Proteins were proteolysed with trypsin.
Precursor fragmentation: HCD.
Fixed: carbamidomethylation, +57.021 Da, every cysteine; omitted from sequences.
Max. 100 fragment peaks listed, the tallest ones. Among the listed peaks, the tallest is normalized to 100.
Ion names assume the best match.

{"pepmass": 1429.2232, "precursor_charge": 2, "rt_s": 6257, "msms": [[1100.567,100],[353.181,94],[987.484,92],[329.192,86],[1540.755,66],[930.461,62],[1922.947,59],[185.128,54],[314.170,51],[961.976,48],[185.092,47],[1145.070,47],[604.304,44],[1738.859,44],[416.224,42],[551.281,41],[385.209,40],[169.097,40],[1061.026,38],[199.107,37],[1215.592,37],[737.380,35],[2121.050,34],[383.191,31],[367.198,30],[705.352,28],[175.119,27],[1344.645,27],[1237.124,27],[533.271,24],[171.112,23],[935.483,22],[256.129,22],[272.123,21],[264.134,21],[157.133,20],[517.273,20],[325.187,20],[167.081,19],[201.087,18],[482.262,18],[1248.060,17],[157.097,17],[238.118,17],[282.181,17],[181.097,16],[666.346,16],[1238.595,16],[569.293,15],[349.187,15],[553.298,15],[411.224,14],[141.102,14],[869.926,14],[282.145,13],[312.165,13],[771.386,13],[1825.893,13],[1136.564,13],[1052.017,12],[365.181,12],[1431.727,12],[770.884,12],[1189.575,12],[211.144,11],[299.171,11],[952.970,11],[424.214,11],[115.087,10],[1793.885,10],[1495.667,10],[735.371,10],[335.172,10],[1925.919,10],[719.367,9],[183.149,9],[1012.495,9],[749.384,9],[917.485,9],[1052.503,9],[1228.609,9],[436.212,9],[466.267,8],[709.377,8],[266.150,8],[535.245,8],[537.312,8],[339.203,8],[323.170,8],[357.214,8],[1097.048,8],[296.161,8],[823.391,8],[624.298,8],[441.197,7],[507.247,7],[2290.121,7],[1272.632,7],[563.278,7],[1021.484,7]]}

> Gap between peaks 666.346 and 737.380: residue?
Difference 71.034, in line with alanine (A) (residue mass 71.037).

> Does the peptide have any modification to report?
None.

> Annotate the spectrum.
[(1100.567, "y11"), (353.181, "APSP internal"), (987.484, "y10"), (329.192, "y3"), (1540.755, "y15"), (930.461, "y9"), (1922.947, "y19"), (185.128, "b2"), (314.170, "b3"), (961.976, "y19^2+"), (185.092, "PS internal"), (1145.070, "y23^2+"), (604.304, "y6"), (1738.859, "y17"), (416.224, "y4"), (551.281, "b6-18"), (385.209, "b4"), (169.097, "AP internal"), (1061.026, "y21^2+"), (199.107, "PT internal"), (1215.592, "y12"), (737.380, "b8"), (2121.050, "y21"), (383.191, "PTPS internal"), (367.198, "b4-18"), (705.352, "y7"), (175.119, "y1"), (1344.645, "y13"), (1237.124, "y25^2+"), (171.112, "LG internal"), (935.483, "b10"), (256.129, "APS internal"), (272.123, "AEA internal"), (264.134, "PSP-18 internal"), (157.133, "a2"), (517.273, "y5"), (167.081, "PS-18 internal"), (201.087, "AE internal"), (482.262, "b5"), (157.097, "PS-28 internal"), (238.118, "APS-18 internal"), (181.097, "PT-18 internal"), (666.346, "b7"), (569.293, "b6"), (141.102, "AP-28 internal"), (869.926, "y17^2+"), (282.145, "PSP internal"), (312.165, "y3-17"), (771.386, "y15^2+ isotope"), (1825.893, "y18"), (1136.564, "y23-17^2+"), (1052.017, "y21-18^2+"), (770.884, "y15^2+"), (952.970, "y19-18^2+"), (719.367, "b8-18"), (1012.495, "y20^2+"), (1052.503, "y21-17^2+"), (1228.609, "y25-17^2+"), (266.150, "PAP internal"), (357.214, "a4"), (296.161, "b3-18"), (441.197, "PVED internal"), (1272.632, "y26^2+")]

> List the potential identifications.
LAEAPSPAPTPSPTPVEDLGPQTSTSPGR
Reliability: 0.99

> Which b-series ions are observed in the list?
b2, b3, b4, b5, b6, b7, b8 and b10.

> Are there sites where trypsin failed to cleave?
No.